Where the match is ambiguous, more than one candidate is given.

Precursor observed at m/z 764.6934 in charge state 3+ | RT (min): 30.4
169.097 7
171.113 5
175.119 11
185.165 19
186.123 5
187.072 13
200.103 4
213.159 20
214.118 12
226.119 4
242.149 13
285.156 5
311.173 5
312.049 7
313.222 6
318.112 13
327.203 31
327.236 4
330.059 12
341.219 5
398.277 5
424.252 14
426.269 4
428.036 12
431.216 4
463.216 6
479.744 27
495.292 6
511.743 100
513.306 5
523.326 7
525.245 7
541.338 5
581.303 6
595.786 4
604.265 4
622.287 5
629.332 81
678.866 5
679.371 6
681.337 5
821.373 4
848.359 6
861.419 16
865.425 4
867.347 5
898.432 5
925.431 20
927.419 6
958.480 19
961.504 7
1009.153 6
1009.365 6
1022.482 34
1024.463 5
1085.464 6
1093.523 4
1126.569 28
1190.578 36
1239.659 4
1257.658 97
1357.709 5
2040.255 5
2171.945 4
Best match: GEMFGPGNAQLPAPPM[Oxidation]LMFDR (0.85)
Modifications: oxidation on M16
Chemical formula: C101H154N26O29S3
Calculated monoisotopic mass: 2291.0537 Da
Error: +2.0 ppm
Backbone bonds with an ion: 8 of 20
Protein's organism: Caulobacter vibrioides
Measured neutral mass: 2291.058 Da
Identified fragments:
175.12	y1
187.07	b2
318.11	b3
431.22	y7-CH4SO++
463.22	y7++
479.74	y8-CH4SO++
511.74	y8++
581.30	internal PGNAQL
595.79	y10++
681.34	y5
925.43	y7
958.48	y8-CH4SO
1022.48	y8
1085.46	b11-NH3
1093.52	y9
1126.57	y10-CH4SO
1190.58	y10
1239.66	y11-CH4SO

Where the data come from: Species: Caulobacter vibrioides NA1000. Experimental condition: strain: NA1000; material: cells; genotype: wild type; time: exponential phase; medium: PYE; extract: SCX fraction, IMAC phosphopeptide enrichment. Protease used: trypsin. Instrument = Q Exactive; fragmentation = HCD.